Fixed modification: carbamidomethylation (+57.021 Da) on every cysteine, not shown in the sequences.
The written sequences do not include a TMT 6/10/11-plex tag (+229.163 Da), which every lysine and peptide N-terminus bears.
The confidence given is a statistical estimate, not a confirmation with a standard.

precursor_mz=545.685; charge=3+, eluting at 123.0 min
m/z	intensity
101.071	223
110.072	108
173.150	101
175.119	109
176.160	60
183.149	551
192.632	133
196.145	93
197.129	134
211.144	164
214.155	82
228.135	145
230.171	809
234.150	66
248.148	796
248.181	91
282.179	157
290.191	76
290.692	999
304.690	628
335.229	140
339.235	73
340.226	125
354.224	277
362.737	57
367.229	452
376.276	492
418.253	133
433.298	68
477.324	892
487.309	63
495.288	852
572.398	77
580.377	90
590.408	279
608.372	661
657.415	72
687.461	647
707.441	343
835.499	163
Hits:
- HQIVQIPLTK (prob. 99%)
Modifications: only the fixed ones
Explained intensity: 78%
Backbone bonds with an ion: 9 of 9
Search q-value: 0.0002
Protein: Small ribosomal subunit protein uS8c (rps8, Q4G354)
Residues: 21-30
Taxon: Emiliania huxleyi
Measured neutral mass: 1634.033 Da
Stretches of unproven order: none
Marked peaks: y2 (477.324) | b2 (495.288) | whole tag (230.171) | b2²⁺ (248.148) | b3 (608.372) | y4 (687.461) | b3²⁺ (304.690) | internal IP-CO (183.149) | y1 (376.276) | b1 (367.229) | b4 (707.441) | y3 (590.408) | b4²⁺ (354.224) | Imm-Q (101.071) | internal IP (211.144) | b5 (835.499) | internal VQ (228.135) | y4-H2O²⁺ (335.229) | b5²⁺ (418.253) | Imm-H (110.072) | a3 (580.377) | y3-H2O (572.398) | a1 (339.235)

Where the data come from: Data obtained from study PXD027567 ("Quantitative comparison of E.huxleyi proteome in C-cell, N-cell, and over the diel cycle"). Source organism: Emiliania huxleyi. Cleavage enzyme: trypsin. The peptide ions were fragmented by HCD; the mass spectrometer was Q Exactive HF.